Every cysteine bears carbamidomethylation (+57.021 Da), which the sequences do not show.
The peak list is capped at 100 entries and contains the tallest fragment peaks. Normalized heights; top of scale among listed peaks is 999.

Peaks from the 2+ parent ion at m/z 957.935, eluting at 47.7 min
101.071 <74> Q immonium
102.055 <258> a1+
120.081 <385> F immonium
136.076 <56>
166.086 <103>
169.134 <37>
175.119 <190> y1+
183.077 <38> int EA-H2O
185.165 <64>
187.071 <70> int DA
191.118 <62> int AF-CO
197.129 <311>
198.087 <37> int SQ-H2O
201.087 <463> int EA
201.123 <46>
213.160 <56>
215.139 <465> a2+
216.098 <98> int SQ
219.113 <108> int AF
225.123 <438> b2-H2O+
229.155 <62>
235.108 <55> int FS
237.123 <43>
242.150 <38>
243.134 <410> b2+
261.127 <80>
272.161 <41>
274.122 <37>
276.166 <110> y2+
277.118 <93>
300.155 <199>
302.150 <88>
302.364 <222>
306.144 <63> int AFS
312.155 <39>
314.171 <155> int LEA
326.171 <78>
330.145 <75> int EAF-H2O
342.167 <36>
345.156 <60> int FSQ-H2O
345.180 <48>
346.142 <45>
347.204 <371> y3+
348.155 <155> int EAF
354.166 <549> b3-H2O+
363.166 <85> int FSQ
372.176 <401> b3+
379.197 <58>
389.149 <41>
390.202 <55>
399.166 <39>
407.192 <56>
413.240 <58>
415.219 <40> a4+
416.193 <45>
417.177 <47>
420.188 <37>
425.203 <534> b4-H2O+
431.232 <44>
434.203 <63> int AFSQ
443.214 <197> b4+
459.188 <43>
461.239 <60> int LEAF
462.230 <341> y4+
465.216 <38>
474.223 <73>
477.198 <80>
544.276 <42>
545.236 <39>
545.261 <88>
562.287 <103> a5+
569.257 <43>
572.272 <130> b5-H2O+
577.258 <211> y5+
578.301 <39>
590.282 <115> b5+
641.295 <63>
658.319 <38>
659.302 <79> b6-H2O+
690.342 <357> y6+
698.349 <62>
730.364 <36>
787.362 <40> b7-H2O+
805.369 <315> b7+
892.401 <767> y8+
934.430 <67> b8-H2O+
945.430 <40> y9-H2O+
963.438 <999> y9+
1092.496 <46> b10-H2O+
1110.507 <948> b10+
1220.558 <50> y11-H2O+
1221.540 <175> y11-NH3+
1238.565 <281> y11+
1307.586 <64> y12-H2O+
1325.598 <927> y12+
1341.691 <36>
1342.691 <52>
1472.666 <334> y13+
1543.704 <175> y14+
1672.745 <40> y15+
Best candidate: ELEAFSQFASDLDDATR (probable, 90%)
Molecular formula: C82H123N21O32
Calculated monoisotopic mass: 1913.8643 Da
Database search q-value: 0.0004
Residues the ladder does not order: E1-L2

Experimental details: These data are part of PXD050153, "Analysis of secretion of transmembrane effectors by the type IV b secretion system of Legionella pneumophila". Organism: Legionella pneumophila. The proteins were cleaved with trypsin. These are HCD spectra acquired on Q Exactive.